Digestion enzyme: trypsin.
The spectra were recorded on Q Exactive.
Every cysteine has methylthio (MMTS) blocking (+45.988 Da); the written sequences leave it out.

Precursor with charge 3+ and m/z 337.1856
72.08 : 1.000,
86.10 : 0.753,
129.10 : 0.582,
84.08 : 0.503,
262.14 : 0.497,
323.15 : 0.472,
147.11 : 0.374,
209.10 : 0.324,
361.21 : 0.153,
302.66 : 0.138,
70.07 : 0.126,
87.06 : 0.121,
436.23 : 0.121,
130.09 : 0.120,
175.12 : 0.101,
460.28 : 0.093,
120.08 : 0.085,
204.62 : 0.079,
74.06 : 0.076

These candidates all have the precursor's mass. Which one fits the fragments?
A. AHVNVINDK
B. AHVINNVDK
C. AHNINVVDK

Candidate C: AHNINVVDK. The b and y ions that match come to 4 for A, 5 for B and 8 for C.

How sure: 0.99
Labelled peaks:
m/z 147.11: y1
m/z 74.06: y1++
m/z 262.14: y2
m/z 361.21: y3
m/z 460.28: y4
m/z 209.10: b2
m/z 323.15: b3
m/z 436.23: b4
m/z 129.10: y1-H2O
m/z 130.09: y1-NH3
m/z 72.08: immonium V
m/z 84.08: immonium K-NH3
m/z 86.10: immonium L/I
m/z 87.06: immonium N